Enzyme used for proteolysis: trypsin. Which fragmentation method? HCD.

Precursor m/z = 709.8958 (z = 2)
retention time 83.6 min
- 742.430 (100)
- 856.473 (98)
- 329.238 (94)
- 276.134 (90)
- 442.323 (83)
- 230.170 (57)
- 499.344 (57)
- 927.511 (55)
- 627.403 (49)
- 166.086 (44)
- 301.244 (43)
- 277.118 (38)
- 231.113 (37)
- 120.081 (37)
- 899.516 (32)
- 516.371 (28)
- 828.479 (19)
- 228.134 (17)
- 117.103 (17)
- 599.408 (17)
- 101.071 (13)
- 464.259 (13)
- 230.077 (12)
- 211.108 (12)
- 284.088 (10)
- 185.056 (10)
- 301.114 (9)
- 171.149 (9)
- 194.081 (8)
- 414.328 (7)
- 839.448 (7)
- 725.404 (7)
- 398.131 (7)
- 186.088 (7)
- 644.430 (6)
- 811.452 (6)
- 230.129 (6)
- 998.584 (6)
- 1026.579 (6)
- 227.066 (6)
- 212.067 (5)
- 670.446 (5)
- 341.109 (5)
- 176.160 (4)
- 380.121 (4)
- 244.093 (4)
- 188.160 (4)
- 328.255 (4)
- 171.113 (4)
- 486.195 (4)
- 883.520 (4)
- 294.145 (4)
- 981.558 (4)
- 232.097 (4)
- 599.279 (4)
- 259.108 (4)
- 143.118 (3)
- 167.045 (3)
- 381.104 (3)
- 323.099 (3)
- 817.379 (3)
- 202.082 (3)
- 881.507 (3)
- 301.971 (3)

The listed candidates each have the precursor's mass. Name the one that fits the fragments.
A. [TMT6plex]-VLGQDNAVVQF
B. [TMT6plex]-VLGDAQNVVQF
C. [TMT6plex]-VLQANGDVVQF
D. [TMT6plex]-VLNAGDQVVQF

Answer: A

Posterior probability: 0.99
Identified fragments:
166.086 → y1
294.145 → y2
329.238 → b1
442.323 → b2
499.344 → b3
627.403 → b4
742.430 → b5
856.473 → b6
927.511 → b7
1026.579 → b8
276.134 → y2-H2O
277.118 → y2-NH3
725.404 → b5-NH3
839.448 → b6-NH3
301.244 → a1
414.328 → a2
599.408 → a4
828.479 → a6
899.516 → a7
998.584 → a8
143.118 → internal LG-CO
171.113 → internal LG
186.088 → internal GQ
202.082 → internal DN-CO
228.134 → internal VQ
230.077 → internal DN
244.093 → internal QD
301.114 → internal GQD
101.071 → imm. Q
120.081 → imm. F
230.170 → intact tag